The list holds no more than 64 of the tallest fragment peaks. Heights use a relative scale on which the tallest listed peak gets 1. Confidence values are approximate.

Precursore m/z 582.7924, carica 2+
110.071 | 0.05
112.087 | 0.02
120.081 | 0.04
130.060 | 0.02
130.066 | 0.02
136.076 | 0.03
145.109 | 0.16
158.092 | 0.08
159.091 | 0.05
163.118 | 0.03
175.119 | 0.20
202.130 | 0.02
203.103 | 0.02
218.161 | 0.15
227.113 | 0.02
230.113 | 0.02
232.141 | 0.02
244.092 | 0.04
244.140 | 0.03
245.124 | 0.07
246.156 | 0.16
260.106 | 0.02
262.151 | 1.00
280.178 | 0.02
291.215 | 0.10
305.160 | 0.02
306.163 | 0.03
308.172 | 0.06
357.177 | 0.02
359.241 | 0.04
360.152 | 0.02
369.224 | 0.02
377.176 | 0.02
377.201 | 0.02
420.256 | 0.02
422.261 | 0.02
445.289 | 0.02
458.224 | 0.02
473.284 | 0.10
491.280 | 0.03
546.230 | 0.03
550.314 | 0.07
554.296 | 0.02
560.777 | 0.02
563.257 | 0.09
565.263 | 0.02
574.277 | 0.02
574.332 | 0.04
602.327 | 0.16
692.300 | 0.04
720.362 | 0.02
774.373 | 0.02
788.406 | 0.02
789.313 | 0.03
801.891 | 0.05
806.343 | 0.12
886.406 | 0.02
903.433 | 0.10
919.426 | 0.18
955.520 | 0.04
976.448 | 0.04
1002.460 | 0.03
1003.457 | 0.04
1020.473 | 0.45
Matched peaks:
112.087 immonium R-NH3
145.109 tag ion
158.092 y1-NH3
159.091 immonium W
175.119 y1
218.161 a1
244.092 internal NE
244.140 y2-H2O
245.124 y2-NH3
246.156 b1
262.151 y2
357.177 internal LNE
359.241 b2
360.152 y3-NH3
377.176 y3
445.289 a3
473.284 b3
546.230 y4-NH3
563.257 y4
574.277 precursor-NH3++
574.332 a4
602.327 b4
692.300 y5
788.406 b5
789.313 y6-NH3
806.343 y6
886.406 b6-NH3
903.433 b6
919.426 y7
Sequence: [iTRAQ4plex]-TLNEWDSR
Estimated confidence: confident, 99%
Not ruled out: none close
Mods: an iTRAQ 4-plex tag on the N-terminus
Calculated monoisotopic mass: 1163.5693 Da
Mass error: +0.8 ppm
Explained intensity: 67%
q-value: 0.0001
Protein's organism: Mus musculus
Precursor neutral mass: 1163.570 Da
Stretches of unproven order: none

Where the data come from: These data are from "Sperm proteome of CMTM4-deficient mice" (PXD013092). The analysed material came from Mus musculus. Proteins were digested with trypsin. Source instrument: Q Exactive.